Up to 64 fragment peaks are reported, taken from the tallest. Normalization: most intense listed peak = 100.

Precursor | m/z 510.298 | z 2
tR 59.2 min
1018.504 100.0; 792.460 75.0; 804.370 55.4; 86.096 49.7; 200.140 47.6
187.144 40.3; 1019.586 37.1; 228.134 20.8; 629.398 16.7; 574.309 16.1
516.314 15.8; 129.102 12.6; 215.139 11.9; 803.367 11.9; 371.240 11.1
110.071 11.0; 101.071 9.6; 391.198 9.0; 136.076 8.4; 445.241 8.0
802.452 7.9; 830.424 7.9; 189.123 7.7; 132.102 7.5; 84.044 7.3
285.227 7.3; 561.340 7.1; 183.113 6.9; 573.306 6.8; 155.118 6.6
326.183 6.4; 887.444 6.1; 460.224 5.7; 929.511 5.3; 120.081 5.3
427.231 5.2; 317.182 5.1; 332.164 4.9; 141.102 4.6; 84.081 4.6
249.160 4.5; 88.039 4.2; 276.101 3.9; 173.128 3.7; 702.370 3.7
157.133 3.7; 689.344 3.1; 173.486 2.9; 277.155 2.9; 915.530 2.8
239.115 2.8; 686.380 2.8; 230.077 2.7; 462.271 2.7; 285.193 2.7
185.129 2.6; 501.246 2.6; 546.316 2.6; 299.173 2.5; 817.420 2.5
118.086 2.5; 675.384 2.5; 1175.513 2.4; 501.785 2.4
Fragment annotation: 84.081 [imm K-17]; 86.096 [imm L/I]; 118.086 [y1]; 136.076 [imm Y]; 200.140 [a2]; 228.134 [b2]; 285.193 [internal-GKV]; 391.198 [b3]; 462.271 [internal-YIGK]; 501.785 [parent-17^2+]; 516.314 [y5]; 629.398 [y6]; 792.460 [y7]; 1019.586 [parent]
Proposed sequence: NIYIGKVNV 0.85 or NLYLKQGIA 0.10
PTMs: none
Monoisotopic mass: 1018.5811 Da
Intensity explained: 39%
Protein's organism: Homo sapiens
Residues the ladder does not order: N1-I2, G5-N8

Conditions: Species sampled: Homo sapiens. Sample conditions: run type: fraction series; strain: SK-N-MC expressing HLA-A*02:01; material: cells; health: Ewing sarcoma; treatment: untreated; extract: HLA class I peptides (bb7.2 immunoprecipitation); fraction: 1. Peptides analyzed as is, no protease digest. Mass spectrometer used: Orbitrap Fusion.